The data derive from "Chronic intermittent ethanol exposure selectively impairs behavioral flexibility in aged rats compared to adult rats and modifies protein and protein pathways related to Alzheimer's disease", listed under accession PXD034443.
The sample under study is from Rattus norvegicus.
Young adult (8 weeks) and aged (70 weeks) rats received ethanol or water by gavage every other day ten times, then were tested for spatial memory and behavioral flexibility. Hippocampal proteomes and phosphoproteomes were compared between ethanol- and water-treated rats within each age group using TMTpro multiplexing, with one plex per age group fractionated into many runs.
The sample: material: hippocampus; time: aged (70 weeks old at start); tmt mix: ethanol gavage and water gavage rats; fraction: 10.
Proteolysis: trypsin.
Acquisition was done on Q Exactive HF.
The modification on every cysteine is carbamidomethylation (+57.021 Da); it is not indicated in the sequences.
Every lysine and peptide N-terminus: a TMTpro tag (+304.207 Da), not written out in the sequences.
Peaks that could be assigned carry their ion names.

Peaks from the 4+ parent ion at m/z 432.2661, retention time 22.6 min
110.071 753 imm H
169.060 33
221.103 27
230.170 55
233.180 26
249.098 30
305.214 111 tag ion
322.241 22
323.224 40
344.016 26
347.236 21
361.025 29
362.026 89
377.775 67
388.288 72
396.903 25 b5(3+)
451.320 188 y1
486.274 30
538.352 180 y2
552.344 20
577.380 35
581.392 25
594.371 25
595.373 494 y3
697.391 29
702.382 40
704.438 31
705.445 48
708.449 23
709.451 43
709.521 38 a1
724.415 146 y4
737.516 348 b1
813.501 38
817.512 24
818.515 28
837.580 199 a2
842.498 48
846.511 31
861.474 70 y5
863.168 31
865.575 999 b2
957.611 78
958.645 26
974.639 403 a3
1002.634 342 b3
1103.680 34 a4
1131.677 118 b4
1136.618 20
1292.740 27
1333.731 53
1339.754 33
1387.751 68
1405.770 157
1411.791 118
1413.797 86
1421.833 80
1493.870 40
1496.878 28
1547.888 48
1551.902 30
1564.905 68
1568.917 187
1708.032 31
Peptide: KQHEGSK (confident)
Chemical formula: C57[13C]21H131N15[15N]6O21
Error: -0.1 ppm
Bonds covered: 6 of 6
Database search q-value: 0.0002
From protein: Serine--tRNA ligase, cytoplasmic (Sars1, Q6P799)
Position in protein: 486-492
Precursor neutral mass: 1725.035 Da